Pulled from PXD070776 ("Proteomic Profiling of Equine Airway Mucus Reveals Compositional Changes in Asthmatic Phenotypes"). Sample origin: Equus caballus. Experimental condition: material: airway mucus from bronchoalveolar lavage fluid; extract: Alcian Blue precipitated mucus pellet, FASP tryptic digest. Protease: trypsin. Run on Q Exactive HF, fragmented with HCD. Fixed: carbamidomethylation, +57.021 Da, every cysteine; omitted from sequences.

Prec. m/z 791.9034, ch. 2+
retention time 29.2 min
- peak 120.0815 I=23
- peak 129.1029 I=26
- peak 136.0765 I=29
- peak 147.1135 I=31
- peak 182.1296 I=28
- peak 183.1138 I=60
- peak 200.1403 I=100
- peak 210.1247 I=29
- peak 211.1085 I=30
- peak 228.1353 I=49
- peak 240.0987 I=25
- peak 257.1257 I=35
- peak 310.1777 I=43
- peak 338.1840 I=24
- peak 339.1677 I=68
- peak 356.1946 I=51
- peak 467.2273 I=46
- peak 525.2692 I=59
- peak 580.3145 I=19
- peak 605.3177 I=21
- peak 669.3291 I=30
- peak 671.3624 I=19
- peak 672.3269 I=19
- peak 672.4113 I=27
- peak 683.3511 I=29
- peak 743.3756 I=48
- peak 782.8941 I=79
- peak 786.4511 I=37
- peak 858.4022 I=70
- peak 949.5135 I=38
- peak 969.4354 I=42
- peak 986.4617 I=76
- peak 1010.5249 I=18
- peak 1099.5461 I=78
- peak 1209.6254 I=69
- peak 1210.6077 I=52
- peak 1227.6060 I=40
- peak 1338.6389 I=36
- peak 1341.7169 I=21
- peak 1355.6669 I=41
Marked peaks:
* 147.1135 = y(1) +K
* 310.1777 = y(2) +Y
* 525.2692 = y(4) +SQ
* 743.3756 = y(6) +AF
* 858.4022 = y(7) +D
* 986.4617 = y(8) +Q
* 1099.5461 = y(9) +L
* 1227.6060 = y(10) +Q
* 1355.6669 = y(11) +Q
* 228.1353 = b(2) +QV
* 356.1946 = b(3) +Q
* 129.1029 = y(1)-H2O
* 969.4354 = y(8)-NH3
* 1338.6389 = y(11)-NH3
* 669.3291 = y(11)-H2O++
* 210.1247 = b(2)-H2O
* 211.1085 = b(2)-NH3
* 338.1840 = b(3)-H2O
* 339.1677 = b(3)-NH3
* 467.2273 = b(4)-NH3
* 580.3145 = b(5)-NH3
* 200.1403 = a(2)
* 782.8941 = precursor-H2O++
* 257.1257 = internal QQ
* 120.0815 = F immonium
* 136.0765 = Y immonium
Best match: QVQQLQDAFSQYK
Estimated confidence: firm, 99%
Molecular formula: C70H107N19O23 | Monoisotopic mass: 1581.7787 Da | Mass error: +8.5 ppm | Bond coverage: 9 of 12 | Source protein: Surfactant protein D (SFTPD, A0A9L0SW71) | Neutral mass: 1581.792 Da | Order not fixed by the main ion series: Q1-V2, A8-F9, S10-Q11